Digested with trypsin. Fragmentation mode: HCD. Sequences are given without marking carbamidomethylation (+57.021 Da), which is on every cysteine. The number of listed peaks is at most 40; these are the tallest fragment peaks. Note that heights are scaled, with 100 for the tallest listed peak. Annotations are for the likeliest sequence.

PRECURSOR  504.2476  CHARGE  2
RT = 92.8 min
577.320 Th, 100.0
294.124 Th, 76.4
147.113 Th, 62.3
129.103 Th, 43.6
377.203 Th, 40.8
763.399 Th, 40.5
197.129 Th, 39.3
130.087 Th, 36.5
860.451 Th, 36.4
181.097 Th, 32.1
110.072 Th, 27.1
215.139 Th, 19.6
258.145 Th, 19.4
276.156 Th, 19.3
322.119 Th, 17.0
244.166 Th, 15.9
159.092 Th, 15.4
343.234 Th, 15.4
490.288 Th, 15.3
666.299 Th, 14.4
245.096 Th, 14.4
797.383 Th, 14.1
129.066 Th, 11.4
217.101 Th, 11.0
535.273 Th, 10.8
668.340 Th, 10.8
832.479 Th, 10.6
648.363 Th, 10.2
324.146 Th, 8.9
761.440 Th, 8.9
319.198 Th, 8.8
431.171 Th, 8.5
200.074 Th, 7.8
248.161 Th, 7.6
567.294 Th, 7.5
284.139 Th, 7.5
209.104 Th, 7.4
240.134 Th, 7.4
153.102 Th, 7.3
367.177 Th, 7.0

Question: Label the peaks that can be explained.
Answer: 147.113 is y1 +K, 276.156 is y2 +E, 377.203 is y3 +T, 490.288 is y4 +I, 577.320 is y5 +S, 763.399 is y6 +W, 860.451 is y7 +P, 245.096 is b2 +M[Oxidation]P, 431.171 is b3 +W, 129.103 is y1-H2O, 130.087 is y1-NH3, 258.145 is y2-H2O, 181.097 is b2-CH4SO, 367.177 is b3-CH4SO, 567.294 is b5-CH4SO, 668.340 is b6-CH4SO, 797.383 is b7-CH4SO, 217.101 is a2, 197.129 is int(IT-H2O), 215.139 is int(IT), 284.139 is int(PW), 159.092 is immonium W

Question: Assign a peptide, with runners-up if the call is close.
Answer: M[Oxidation]PWSITEK
P(correct): 0.99
Could also be: none close

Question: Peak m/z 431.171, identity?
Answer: What appears at m/z 431.171 is b3, namely the first 3 residues (MPW), charge 1+.

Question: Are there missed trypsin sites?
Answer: The peptide contains none.